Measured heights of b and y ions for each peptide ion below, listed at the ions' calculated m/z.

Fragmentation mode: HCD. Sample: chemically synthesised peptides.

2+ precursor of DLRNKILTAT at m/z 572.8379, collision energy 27
120.07 ... 7 [y1]
191.10 ... 6 [y2]
292.15 ... 7 [y3]
370.72 ... 3 [b6^2]
385.22 ... 3 [b3]
405.23 ... 5 [y4]
427.27 ... 8 [b7^2]
477.79 ... 18 [b8^2]
513.31 ... 46 [b9^2]
515.32 ... 100 [y9^2]
627.36 ... 6 [b5]
740.44 ... 18 [b6]
853.53 ... 26 [b7]
954.57 ... 4 [b8]
1025.61 ... 2 [b9]

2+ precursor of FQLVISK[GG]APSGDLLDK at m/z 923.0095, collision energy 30
147.11 ... 4 [y1]
262.14 ... 10 [y2]
276.13 ... 100 [b2]
375.22 ... 6 [y3]
389.22 ... 93 [b3]
488.29 ... 38 [b4]
579.31 ... 2 [y10^2]
601.37 ... 9 [b5]
603.33 ... 2 [y5]
622.83 ... 5 [y11^2]
660.36 ... 5 [y6]
679.36 ... 7 [b12^2]
688.40 ... 2 [b6]
728.90 ... 3 [y13^2]
747.39 ... 4 [y7]
785.45 ... 6 [y14^2]
844.44 ... 85 [y8]
915.48 ... 52 [y9]
930.54 ... 4 [b7]
1001.58 ... 8 [b8]
1157.62 ... 18 [y10]
1244.65 ... 53 [y11]
1357.73 ... 42 [y12]
1456.80 ... 14 [y13]
1569.88 ... 7 [y14]

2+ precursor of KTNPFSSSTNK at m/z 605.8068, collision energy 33
147.11 ... 19 [y1]
230.15 ... 11 [b2]
261.16 ... 20 [y2]
344.19 ... 18 [b3]
362.20 ... 9 [y3]
434.21 ... 11 [y8^2]
441.25 ... 3 [b4]
449.24 ... 13 [y4]
536.27 ... 16 [y5]
623.30 ... 32 [y6]
675.35 ... 3 [b6]
770.37 ... 16 [y7]
849.41 ... 13 [b8]
867.42 ... 100 [y8]
950.46 ... 7 [b9]
981.46 ... 39 [y9]
1064.50 ... 12 [b10]
1082.51 ... 46 [y10]

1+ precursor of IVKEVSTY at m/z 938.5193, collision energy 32
182.08 ... 3 [y1]
213.16 ... 14 [b2]
283.13 ... 7 [y2]
341.25 ... 22 [b3]
470.30 ... 100 [b4]
569.37 ... 42 [b5]
656.40 ... 16 [b6]
726.37 ... 35 [y6]
757.45 ... 7 [b7]

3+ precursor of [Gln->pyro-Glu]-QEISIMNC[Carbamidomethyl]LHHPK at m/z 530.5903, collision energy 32
147.11 ... 5 [y1]
241.08 ... 15 [b2]
244.17 ... 44 [y2]
354.17 ... 10 [b3]
381.22 ... 20 [y3]
396.20 ... 5 [y6^2]
441.20 ... 11 [b4]
453.22 ... 20 [y7^2]
518.28 ... 11 [y4]
518.74 ... 85 [y8^2]
575.29 ... 36 [y9^2]
618.80 ... 100 [y10^2]
631.37 ... 7 [y5]
675.34 ... 9 [y11^2]
791.40 ... 8 [y6]
905.44 ... 12 [y7]
1036.48 ... 12 [y8]